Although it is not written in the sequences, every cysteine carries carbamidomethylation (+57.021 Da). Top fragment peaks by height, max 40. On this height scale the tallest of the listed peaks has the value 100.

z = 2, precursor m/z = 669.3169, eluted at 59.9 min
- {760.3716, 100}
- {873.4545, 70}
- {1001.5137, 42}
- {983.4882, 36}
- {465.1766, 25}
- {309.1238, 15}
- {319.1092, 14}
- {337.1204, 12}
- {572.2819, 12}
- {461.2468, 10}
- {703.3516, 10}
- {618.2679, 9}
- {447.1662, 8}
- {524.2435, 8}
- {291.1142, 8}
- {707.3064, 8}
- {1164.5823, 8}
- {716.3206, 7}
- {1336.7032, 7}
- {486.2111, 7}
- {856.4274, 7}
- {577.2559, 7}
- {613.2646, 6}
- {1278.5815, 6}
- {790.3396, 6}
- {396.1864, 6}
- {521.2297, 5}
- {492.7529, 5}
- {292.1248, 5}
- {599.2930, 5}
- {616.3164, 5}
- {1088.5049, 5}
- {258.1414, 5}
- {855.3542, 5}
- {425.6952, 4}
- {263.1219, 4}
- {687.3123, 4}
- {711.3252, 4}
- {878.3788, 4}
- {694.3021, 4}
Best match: (ac)-MYQIGNQWQK [secure, 99%]
PTMs: acetylation on the N-terminus; Elemental formula: C60H88N16O17S; Calculated mass: 1336.6234 Da; Precursor error: -3.1 ppm; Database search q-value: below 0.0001
Interpreted peaks: y6 760.3716 | y7 873.4545 | y8 1001.5137 | b3 465.1766 | a2 309.1238 | b2-H2O 319.1092 | b2 337.1204 | y4-NH3 572.2819 | y3 461.2468 | y5 703.3516 | b3-H2O 447.1662 | y9 1164.5823 | int(GNQW) 486.2111 | y7-NH3 856.4274 | y2-NH3 258.1414

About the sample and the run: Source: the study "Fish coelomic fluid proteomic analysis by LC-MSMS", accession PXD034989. The digestion used trypsin. Spectrometer: timsTOF Pro.